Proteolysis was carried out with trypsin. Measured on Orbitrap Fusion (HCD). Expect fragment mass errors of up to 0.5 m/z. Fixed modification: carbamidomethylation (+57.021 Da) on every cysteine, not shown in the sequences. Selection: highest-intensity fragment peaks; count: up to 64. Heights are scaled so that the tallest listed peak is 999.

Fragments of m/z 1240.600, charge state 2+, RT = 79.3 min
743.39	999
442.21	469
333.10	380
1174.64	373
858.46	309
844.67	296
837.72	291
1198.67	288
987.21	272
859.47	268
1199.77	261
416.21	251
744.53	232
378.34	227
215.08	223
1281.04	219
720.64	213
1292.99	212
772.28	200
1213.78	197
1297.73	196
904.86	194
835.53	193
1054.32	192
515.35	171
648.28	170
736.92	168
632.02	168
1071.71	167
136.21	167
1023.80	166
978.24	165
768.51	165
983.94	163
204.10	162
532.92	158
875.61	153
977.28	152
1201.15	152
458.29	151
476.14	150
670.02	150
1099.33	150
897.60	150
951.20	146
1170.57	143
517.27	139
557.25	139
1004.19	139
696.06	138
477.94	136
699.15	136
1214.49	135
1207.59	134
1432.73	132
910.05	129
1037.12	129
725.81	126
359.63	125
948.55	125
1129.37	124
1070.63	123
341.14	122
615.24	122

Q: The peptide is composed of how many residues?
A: A total of 23 residues.

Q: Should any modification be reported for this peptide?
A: Nope.

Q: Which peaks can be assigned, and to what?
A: 416.21 y4, 517.27 y5, 743.39 y7, 858.46 y8, 1070.63 y10, 1198.67 y11, 1297.73 y12, 215.08 b2, 378.34 b3, 136.21 imm Y, 744.53 y7+i, 1199.77 y11+i

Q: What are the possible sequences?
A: {"TLYVCASDSDAVQVIDPETGALR": 0.99}

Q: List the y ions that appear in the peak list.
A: y4, y5, y7, y8, y10, y11 and y12.